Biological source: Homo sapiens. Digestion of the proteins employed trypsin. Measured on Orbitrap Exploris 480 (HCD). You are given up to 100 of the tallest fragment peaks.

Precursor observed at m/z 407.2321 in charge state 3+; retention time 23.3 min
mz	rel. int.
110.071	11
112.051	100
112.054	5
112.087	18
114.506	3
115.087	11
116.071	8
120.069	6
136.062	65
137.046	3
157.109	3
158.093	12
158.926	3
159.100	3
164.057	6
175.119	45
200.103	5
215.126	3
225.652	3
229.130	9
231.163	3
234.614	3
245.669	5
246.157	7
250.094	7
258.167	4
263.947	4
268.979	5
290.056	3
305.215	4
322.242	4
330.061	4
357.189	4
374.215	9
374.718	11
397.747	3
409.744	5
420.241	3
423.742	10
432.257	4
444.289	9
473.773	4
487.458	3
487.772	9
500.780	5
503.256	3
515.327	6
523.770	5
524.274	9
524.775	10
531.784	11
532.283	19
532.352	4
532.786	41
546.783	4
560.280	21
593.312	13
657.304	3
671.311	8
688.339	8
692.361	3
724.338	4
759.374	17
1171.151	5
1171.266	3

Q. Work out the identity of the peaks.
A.
  112.087 R-NH3 immonium
  157.109 y1-H2O
  158.093 y1-NH3
  175.119 y1
  229.130 y2-NH3
  231.163 b1²⁺
  246.157 y2
  258.167 b2-NH3²⁺
  305.215 intact tag
  357.189 y3-NH3
  374.215 y3
  423.742 b5²⁺
  487.772 b6²⁺
  503.256 y4
  515.327 b2-NH3
  532.352 b2
  560.280 y5
  671.311 y6-NH3
  688.339 y6
  759.374 y7

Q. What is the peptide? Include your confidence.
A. {"(+304.21)-RAQGEQAR": 0.99}